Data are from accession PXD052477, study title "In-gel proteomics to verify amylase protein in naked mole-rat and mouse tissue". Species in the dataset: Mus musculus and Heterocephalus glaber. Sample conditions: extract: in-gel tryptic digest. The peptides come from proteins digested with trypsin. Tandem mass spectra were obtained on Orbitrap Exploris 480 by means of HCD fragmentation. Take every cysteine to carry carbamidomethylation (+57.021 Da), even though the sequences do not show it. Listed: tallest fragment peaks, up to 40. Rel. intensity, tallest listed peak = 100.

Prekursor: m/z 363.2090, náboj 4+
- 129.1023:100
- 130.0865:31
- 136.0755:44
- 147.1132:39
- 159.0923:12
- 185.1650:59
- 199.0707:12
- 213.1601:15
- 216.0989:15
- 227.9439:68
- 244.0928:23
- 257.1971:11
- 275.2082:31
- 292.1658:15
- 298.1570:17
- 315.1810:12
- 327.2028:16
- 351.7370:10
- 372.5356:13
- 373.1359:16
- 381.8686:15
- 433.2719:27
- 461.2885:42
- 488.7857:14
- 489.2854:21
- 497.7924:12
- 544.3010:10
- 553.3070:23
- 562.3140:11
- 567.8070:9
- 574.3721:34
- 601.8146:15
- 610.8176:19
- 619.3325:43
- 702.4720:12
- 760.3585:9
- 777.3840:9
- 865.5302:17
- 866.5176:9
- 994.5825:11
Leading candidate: VINEEYKIWKK, probability 99%
Elemental formula: C69H108N16O18; Theoretical neutral mass: 1448.8028 Da; Precursor error: +2.9 ppm; Bonds covered: 9 of 10; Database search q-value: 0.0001; Neutral mass: 1448.807 Da
Explained peaks: 129.1023 (y(1)-H2O); 130.0865 (y(1)-NH3); 136.0755 (Y immonium); 147.1132 (y(1)); 159.0923 (W immonium); 185.1650 (a(2)); 213.1601 (b(2)); 216.0989 (int. NE-CO); 244.0928 (int. NE); 257.1971 (y(2)-H2O); 275.2082 (y(2)); 292.1658 (int. YK); 315.1810 (int. WK); 327.2028 (b(3)); 351.7370 (y(5)++); 373.1359 (int. NEE); 433.2719 (y(6)++); 461.2885 (y(3)); 488.7857 (y(7)-H2O++); 497.7924 (y(7)++); 553.3070 (y(8)-H2O++); 562.3140 (y(8)++); 574.3721 (y(4)); 610.8176 (y(9)-NH3++); 619.3325 (y(9)++); 702.4720 (y(5)); 865.5302 (y(6)); 994.5825 (y(7))